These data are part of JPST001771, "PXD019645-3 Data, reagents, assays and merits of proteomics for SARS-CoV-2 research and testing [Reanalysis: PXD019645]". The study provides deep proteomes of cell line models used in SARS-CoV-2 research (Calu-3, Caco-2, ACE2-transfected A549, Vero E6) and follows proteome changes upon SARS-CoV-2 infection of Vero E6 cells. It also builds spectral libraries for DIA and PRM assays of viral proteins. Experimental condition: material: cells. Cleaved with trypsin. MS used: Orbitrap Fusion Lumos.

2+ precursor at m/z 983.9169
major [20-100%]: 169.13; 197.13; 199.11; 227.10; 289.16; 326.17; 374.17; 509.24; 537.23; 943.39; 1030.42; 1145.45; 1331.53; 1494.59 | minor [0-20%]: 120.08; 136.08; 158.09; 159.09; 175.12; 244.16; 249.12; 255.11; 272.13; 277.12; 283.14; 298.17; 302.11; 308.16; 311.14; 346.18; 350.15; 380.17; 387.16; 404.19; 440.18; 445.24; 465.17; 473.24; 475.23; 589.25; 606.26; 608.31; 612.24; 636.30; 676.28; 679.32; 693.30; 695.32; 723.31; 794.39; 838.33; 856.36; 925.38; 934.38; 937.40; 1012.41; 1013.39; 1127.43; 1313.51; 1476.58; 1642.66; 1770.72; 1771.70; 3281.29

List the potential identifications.
VPEFYWDSSYSMADNR (prob. 0.99)

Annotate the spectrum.
1331.53 (y11), 1030.42 (y9), 289.16 (y2), 227.10 (internal-PE), 1145.45 (y10), 374.17 (internal-PEF), 1494.59 (y12), 326.17 (b3), 943.39 (y8), 197.13 (b2), 169.13 (a2), 199.11 (internal-PE-CO), 537.23 (internal-PEFY), 445.24 (a4), 473.24 (b4), 693.30 (y6), 856.36 (y7), 136.08 (Imm-Y), 272.13 (y2-NH3), 608.31 (a5), 175.12 (y1), 1313.51 (y11-H2O), 283.14 (internal-FY-CO), 475.23 (y4), 1127.43 (y10-H2O), 838.33 (internal-PEFYWD), 159.09 (Imm-W), 606.26 (y5), 277.12 (internal-EF), 404.19 (y3), 311.14 (internal-FY), 120.08 (Imm-F), 1012.41 (y9-H2O), 308.16 (b3-H2O), 636.30 (b5), 298.17 (a3), 723.31 (internal-PEFYW), 1476.58 (y12-H2O), 249.12 (internal-EF-CO), 925.38 (y8-H2O), 350.15 (internal-YW), 465.17 (internal-YWD), 440.18 (internal-EFY), 937.40 (b7), 302.11 (internal-WD), 676.28 (y6-NH3), 387.16 (y3-NH3), 934.38 (y15++), 612.24 (internal-FYWD), 158.09 (y1-NH3), 1013.39 (y9-NH3)